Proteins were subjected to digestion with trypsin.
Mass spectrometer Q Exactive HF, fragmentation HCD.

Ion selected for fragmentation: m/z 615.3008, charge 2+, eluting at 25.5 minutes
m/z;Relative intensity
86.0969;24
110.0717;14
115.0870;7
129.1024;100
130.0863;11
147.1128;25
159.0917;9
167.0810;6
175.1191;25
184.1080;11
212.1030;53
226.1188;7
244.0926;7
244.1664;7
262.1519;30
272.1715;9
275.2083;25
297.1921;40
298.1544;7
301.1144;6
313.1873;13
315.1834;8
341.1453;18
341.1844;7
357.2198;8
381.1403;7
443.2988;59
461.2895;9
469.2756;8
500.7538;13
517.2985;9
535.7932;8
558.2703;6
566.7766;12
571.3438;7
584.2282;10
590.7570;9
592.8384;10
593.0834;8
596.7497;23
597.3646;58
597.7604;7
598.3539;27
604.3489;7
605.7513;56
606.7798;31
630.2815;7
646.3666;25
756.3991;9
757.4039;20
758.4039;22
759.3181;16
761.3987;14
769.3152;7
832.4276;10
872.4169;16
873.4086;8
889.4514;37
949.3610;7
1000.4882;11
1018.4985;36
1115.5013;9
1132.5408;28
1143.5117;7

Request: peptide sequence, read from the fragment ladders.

Precursor record: m/z 615.3008 | charge 2+ | neutral mass 1228.587 Da.

Here is the y series, read from the C-terminus and starting from water plus a proton (19.018):
y1 147.1128: +128.0950 = K
y2 275.2083: +128.0955 = K
y3 461.2895: +186.0812 = W
y5 646.3666: +185.0771 = a gap that may be A + N, or G + Q (this step gives no order)
y6 761.3987: +115.0321 = D
y7 832.4276: +71.0289 = A
y8 889.4514: +57.0238 = G
y9 1018.4985: +129.0471 = E
y10 1132.5408: +114.0423 = N
End of the y ladder to MH+: 97.05 = P

b ladder as read from the N-terminus, with a proton (1.007) as the base:
b2 212.1030: +211.0957 = a gap that may be N + P (this step gives no order)
b3 341.1453: +129.0423 = E
b(n) 584.2282: +243.0829 = a gap that may be D + Q, or E + N, or G + W (this step gives no order)
b(n) 769.3152: +185.0870 = a gap that may be A + N, or G + Q (this step gives no order)
Subtract the last b ion from the whole peptide (MH+, less water): 442.27 = a gap of unknown composition

These steps get as far as PNEGAD[gap 185.0870]WKK, leaving the gaps open.

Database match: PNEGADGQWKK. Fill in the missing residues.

185.0870 Da is GQ, whose residues add up to 185.080.
Total: 1228.584 Da calculated, 1228.587 Da from the precursor.

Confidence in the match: 99%
Ion assignments: y1 147.11, y2 275.21, y3 461.29, y5 646.37, y6 761.40, y7 832.43, y8 889.45, y9 1018.50, y10 1132.54, y10(2+) 566.78, b2 212.10, b3 341.15, b6 584.23, b8 769.32, y1-H2O 129.10, y1-NH3 130.09, y8-NH3 872.42, y9-H2O 1000.49, y9-H2O(2+) 500.75, y10-NH3 1115.50, b4-NH3 381.14, a2 184.11, parent-NH3(2+) 606.78, internal GAD 244.09, internal NEG 301.11, immonium W 159.09